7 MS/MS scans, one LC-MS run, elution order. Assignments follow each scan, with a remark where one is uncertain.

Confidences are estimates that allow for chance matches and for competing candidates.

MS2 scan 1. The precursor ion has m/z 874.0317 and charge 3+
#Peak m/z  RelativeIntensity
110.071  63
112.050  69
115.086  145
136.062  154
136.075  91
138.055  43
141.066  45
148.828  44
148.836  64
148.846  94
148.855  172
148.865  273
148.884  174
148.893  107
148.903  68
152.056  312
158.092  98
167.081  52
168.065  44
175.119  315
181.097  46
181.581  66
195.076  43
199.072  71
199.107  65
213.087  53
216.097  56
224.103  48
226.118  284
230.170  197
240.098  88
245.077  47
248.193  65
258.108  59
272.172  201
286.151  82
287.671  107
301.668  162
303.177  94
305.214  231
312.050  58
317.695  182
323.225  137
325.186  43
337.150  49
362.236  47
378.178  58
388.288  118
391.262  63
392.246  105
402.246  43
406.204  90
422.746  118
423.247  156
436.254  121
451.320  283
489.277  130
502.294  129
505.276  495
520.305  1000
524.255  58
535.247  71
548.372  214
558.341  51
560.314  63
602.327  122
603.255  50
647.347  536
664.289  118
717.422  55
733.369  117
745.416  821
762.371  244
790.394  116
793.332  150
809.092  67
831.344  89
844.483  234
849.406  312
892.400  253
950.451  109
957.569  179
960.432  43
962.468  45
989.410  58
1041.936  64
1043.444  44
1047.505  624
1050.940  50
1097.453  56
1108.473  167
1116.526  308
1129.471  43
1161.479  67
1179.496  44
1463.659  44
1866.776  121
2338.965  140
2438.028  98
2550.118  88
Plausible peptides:
1. [TMTpro]-MS[Phospho]PMGTASGSNS[Phospho]PTSDSASVQR picked at isotope +1 | medium, 80%
2. [TMTpro]-MS[Phospho]PMGTAS[Phospho]GSNSPTSDSASVQR picked at isotope +1 | very low, 10%
The fragments leave the site open.
Explained peaks for the leading candidate:
- y1-NH3, 158.092
- y1, 175.119
- int. ASG, 216.097
- y2-NH3, 286.151
- y2, 303.177
- tag ion, 305.214
- y3, 402.246
- b1, 436.254
- y4, 489.277
- b2-H3PO4, 505.276
- y10++, 524.255
- y5, 560.314
- b3-H3PO4, 602.327
- b2, 603.255
- y6, 647.347
- b4-H3PO4, 733.369
- y7, 762.371
- b5-H3PO4, 790.394
- b4, 831.344
- y8, 849.406
- y9, 950.451
- b7-H3PO4, 962.468
- b6, 989.410
- y10, 1047.505
- y11-H3PO4, 1116.526
- b8-H2O, 1129.471

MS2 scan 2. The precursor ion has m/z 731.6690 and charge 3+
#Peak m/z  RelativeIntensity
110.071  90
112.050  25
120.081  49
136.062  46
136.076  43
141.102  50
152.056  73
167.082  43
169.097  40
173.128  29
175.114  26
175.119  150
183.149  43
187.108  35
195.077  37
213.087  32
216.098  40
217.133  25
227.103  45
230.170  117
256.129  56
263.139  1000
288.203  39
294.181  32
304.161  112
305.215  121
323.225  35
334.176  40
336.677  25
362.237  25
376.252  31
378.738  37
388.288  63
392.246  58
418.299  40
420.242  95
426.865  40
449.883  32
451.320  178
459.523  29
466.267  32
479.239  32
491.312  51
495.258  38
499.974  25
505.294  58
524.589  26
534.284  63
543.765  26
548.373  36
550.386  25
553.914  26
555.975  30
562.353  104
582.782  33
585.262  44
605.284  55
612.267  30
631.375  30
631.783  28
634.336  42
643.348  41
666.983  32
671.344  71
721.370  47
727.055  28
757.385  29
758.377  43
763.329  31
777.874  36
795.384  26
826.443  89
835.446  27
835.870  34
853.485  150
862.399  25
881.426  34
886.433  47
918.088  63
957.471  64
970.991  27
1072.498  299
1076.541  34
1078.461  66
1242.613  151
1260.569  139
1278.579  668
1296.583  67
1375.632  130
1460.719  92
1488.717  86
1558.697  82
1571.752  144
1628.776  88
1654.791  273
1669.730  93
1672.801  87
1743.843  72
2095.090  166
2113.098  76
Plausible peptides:
1. [TMTpro]-DNHSQADHS[Phospho]PLTTAAPF | fairly high, 90%
2. [TMTpro]-DNHSQADHSPLT[Phospho]TAAPF | very low, 5%
The fragments leave the site open.
Explained peaks for the leading candidate:
- Imm-H, 110.071
- Imm-F, 120.081
- int. AP-CO, 141.102
- int. AP, 169.097
- int. SQ, 216.098
- y2, 263.139
- tag ion, 305.215
- y3, 334.176
- a1, 392.246
- b1, 420.242
- b6++, 479.239
- b2, 534.284
- y15+++, 553.914
- b8++, 605.284
- a3, 643.348
- b3, 671.344
- b4, 758.377
- b12-H3PO4++, 795.384
- b14-H3PO4++, 881.426
- b5, 886.433
- b6, 957.471
- b7, 1072.498
- b9-H3PO4, 1278.579
- b10-H3PO4, 1375.632
- b11-H3PO4, 1488.717
- b12-H2O, 1669.730

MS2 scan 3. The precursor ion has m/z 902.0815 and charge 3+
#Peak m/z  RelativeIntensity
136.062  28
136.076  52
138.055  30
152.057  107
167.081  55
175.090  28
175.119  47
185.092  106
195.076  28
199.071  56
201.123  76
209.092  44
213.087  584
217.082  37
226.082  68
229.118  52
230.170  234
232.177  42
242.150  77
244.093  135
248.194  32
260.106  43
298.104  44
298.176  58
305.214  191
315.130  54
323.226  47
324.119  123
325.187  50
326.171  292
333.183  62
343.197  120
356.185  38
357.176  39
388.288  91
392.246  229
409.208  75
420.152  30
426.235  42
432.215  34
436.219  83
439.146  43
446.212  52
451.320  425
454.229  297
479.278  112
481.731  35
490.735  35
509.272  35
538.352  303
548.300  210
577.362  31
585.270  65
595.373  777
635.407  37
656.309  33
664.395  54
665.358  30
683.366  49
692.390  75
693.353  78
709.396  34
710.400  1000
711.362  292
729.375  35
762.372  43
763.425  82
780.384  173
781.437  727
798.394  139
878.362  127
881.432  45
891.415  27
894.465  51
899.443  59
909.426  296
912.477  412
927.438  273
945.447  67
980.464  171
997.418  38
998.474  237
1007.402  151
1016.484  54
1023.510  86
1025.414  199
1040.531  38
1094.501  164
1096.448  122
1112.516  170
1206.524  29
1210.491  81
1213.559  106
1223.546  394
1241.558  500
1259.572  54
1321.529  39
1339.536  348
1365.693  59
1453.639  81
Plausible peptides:
1. [TMTpro]-SSSYS[Phospho]EANEPDLQMAN[Deamidated]GSK[TMTpro] | fairly high, 90%
Explained peaks:
- Imm-Y, 136.076
- int. PD-CO, 185.092
- int. DL-CO, 201.123
- int. PD, 213.087
- int. NE-H2O, 226.082
- int. DL, 229.118
- int. LQ, 242.150
- int. NE, 244.093
- int. QM, 260.106
- tag ion, 305.214
- int. EAN, 315.130
- int. PDL, 326.171
- int. DLQ, 357.176
- b1, 392.246
- y1, 451.320
- int. PDLQ, 454.229
- b2, 479.278
- y2, 538.352
- b3-H2O, 548.300
- y3-H2O, 577.362
- int. PDLQM, 585.270
- y3, 595.373
- int. PDLQMA, 656.309
- y4-H2O, 692.390
- y4, 710.400
- b4-H2O, 711.362
- b4, 729.375
- y5-H2O, 763.425
- y5, 781.437
- b5-H3PO4, 798.394
- b5-H2O, 878.362
- y6-H2O, 894.465
- y6, 912.477
- b6-H3PO4, 927.438
- a6, 997.418
- b7-H3PO4, 998.474
- b6-H2O, 1007.402
- y7-NH3, 1023.510
- b6, 1025.414
- y7, 1040.531
- b7, 1096.448
- b8-H3PO4, 1112.516
- b8, 1210.491
- b9-H3PO4, 1241.558
- b9-H2O, 1321.529
- b9, 1339.536
- y10, 1365.693
- b11-H3PO4, 1453.639

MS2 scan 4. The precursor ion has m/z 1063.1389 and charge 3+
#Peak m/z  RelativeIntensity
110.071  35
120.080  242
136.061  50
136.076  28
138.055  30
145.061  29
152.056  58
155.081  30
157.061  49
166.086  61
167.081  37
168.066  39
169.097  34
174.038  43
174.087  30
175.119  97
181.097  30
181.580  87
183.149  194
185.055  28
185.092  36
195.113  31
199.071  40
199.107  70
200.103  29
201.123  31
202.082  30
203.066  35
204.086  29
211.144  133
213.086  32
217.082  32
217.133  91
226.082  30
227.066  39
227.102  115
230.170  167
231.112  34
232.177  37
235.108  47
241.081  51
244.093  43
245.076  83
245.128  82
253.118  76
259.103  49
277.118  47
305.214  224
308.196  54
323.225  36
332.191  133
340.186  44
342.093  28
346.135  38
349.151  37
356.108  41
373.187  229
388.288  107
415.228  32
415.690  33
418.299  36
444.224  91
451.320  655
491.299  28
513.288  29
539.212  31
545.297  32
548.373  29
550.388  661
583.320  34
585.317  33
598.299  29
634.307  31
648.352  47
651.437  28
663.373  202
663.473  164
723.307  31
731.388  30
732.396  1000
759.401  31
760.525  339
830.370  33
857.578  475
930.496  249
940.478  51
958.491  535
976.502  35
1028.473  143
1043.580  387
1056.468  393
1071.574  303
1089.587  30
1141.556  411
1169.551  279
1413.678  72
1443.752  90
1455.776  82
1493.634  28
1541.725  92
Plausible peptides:
1. [TMTpro]-RSDS[Phospho]PEIPFQAATGSSDGLDSSSSGNSF | fairly high, 90%
Explained peaks:
- Imm-F, 120.080
- y1, 166.086
- y2-H2O, 235.108
- y2, 253.118
- int. SGN, 259.103
- tag ion, 305.214
- b3++, 332.191
- int. PEI, 340.186
- int. SSGN, 346.135
- y3-H2O, 349.151
- int. PFQ, 373.187
- b5-H3PO4++, 415.228
- b4++, 415.690
- int. PFQA, 444.224
- b3, 663.373
- b4-H3PO4, 732.396
- b4, 830.370
- b6-H3PO4, 958.491
- a6, 1028.473
- b6, 1056.468
- b7-H3PO4, 1071.574
- a7, 1141.556
- b7, 1169.551
- b9, 1413.678
- b10-H3PO4, 1443.752
- b10, 1541.725

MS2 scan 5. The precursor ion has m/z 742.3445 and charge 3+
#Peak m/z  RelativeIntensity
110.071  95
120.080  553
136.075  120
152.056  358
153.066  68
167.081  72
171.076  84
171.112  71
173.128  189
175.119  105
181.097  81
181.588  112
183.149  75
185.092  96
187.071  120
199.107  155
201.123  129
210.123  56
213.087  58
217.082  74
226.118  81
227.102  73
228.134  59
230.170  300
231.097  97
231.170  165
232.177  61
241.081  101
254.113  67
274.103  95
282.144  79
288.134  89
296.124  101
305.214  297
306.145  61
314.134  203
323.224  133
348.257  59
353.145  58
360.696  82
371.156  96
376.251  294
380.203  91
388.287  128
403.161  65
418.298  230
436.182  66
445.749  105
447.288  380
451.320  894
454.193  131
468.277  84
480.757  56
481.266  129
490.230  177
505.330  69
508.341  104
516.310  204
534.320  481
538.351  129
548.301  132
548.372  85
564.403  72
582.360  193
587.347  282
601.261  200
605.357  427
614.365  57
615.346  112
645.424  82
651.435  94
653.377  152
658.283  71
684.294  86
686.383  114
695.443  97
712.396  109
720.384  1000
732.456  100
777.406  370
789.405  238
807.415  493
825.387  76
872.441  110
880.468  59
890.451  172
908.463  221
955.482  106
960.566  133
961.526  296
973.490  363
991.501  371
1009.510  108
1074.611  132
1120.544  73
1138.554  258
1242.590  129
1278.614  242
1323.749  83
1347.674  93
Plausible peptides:
1. [TMTpro]-AASADSTTEGT[Phospho]PTDGFTVL | fairly high, 85%
2. [TMTpro]-AASADSTTEGTPT[Phospho]DGFTVL | very low, 10%
The fragments leave the site open.
Explained peaks for the leading candidate:
- Imm-F, 120.080
- y2, 231.170
- int. SAD, 274.103
- int. GFT-H2O, 288.134
- int. PTD-H2O, 296.124
- tag ion, 305.214
- int. GFT, 306.145
- int. PTD, 314.134
- a1, 348.257
- int. PTDG, 371.156
- b1, 376.251
- b2, 447.288
- b3-H2O, 516.310
- b3, 534.320
- b4-H2O, 587.347
- b4, 605.357
- b5, 720.384
- b6-H2O, 789.405
- b6, 807.415
- a7, 880.468
- b7-H2O, 890.451
- b7, 908.463
- b8-H2O, 991.501
- b8, 1009.510
- b9-H2O, 1120.544
- b9, 1138.554
- b11-H3PO4, 1278.614

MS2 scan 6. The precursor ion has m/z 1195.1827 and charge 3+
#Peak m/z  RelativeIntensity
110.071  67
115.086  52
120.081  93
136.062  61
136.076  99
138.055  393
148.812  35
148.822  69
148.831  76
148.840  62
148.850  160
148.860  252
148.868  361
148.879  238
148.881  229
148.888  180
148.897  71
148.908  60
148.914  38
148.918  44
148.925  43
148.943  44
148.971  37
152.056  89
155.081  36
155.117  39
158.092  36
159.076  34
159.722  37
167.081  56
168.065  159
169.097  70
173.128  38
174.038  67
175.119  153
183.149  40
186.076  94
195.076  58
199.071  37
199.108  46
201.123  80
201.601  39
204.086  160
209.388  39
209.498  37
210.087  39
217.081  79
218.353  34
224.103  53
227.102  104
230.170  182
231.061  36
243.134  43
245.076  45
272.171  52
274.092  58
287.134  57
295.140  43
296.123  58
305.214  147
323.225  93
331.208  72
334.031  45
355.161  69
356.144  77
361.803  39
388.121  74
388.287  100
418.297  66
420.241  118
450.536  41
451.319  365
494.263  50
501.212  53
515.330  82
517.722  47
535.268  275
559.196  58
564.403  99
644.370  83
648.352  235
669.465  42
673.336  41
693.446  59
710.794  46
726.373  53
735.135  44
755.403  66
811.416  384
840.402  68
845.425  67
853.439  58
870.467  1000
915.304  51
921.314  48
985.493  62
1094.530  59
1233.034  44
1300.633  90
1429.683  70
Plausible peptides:
1. [TMTpro]-DDIYVS[Phospho]DAEDDDDTSLESDLDPEELAGVR picked at isotope +1 | fairly high, 85%
Explained peaks:
- Imm-Y, 136.076
- y1-NH3, 158.092
- y1, 175.119
- tag ion, 305.214
- y3, 331.208
- int. PEE, 356.144
- b1, 420.241
- y5, 515.330
- b2, 535.268
- y6, 644.370
- b3, 648.352
- y7-H2O, 755.403
- b4, 811.416
- y8-NH3, 853.439
- y8, 870.467
- y9, 985.493
- b7-H3PO4, 1094.530
- y12, 1300.633
- y13, 1429.683

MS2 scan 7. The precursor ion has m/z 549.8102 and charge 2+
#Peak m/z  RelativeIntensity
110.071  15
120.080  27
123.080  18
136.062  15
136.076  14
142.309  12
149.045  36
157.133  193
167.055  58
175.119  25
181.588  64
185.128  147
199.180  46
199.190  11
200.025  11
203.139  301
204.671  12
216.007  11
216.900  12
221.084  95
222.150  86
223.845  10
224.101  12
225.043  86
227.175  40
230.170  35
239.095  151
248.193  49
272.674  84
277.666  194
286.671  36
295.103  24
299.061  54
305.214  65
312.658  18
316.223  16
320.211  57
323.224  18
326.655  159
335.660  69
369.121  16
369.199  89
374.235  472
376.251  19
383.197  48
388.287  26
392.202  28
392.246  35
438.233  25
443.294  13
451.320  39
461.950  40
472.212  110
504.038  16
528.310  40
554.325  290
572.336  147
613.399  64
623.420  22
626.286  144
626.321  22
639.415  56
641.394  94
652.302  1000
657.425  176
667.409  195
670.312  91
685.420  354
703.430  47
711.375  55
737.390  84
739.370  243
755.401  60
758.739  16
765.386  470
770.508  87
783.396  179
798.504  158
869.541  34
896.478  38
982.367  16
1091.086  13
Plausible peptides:
1. [TMTpro]-S[Phospho]PTLLAL | high, 99%
Explained peaks:
- y2-H2O, 185.128
- y2, 203.139
- tag ion, 305.214
- y3, 316.223
- b1, 472.212
- b3-H3PO4, 572.336
- b3-H2O, 652.302
- b3, 670.312
- b4-H3PO4, 685.420
- a4, 755.401
- b4-H2O, 765.386
- b4, 783.396
- b5-H3PO4, 798.504
- b6-H3PO4, 869.541
- b5, 896.478

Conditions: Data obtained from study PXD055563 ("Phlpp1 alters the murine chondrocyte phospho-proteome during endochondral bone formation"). The material is from Mus musculus. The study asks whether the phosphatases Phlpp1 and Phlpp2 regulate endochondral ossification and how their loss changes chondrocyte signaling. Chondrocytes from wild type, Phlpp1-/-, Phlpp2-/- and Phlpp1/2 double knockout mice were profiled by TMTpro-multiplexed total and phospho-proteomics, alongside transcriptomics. Sample details: material: chondrocytes; extract: phosphopeptide enriched (Fe-NTA); fraction: 09. Proteins were subjected to digestion with trypsin. For these measurements the instrument was Orbitrap Fusion Lumos.